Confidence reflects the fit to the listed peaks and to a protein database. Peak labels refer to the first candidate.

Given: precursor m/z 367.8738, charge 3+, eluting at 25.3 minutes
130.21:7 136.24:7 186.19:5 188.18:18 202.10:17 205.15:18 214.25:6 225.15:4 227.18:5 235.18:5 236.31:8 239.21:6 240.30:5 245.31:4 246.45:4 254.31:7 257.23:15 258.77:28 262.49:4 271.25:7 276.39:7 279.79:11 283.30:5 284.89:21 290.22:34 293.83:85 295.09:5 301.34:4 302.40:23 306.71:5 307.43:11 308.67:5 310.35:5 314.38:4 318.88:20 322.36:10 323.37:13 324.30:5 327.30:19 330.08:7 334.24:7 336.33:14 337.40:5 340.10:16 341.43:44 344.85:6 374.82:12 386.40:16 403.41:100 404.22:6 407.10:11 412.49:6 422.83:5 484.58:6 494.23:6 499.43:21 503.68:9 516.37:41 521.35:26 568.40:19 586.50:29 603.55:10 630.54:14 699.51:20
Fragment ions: y(3) 403.41 | b(5)^2 293.83 | b(6)-H2O^2 341.43 | y(4) 516.37 | y(2) 290.22 | b(5) 586.50 | y(4)^2 258.77 | y(5)^2 302.40 | b(5)-H2O^2 284.89 | b(4) 499.43 | b(6) 699.51 | b(5)-H2O 568.40 | b(3) 386.40 | b(7)^2 407.10 | y(5) 603.55 | y(3) iso1 404.22 | y(7)^2 422.83
Potential peptides:
1. KEQLSLLDR (highly likely)
Formula: C47H84N14O16
Theoretical neutral mass: 1100.6190 Da
Matched intensity: 55%
Cleavages seen: 6 of 8
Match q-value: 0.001

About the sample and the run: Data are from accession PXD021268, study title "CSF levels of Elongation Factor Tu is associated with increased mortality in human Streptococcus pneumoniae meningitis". The sample was sourced from Homo sapiens. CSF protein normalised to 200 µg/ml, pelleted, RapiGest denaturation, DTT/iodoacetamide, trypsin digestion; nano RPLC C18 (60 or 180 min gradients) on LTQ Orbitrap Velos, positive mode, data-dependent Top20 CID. Sample details: material: cerebrospinal fluid; clinical group: pneumococcal meningitis; time: hospital admission, before antibiotics. The proteins underwent trypsin digestion. These are CID spectra. Fragment masses are of low resolution, good to about 0.5 m/z.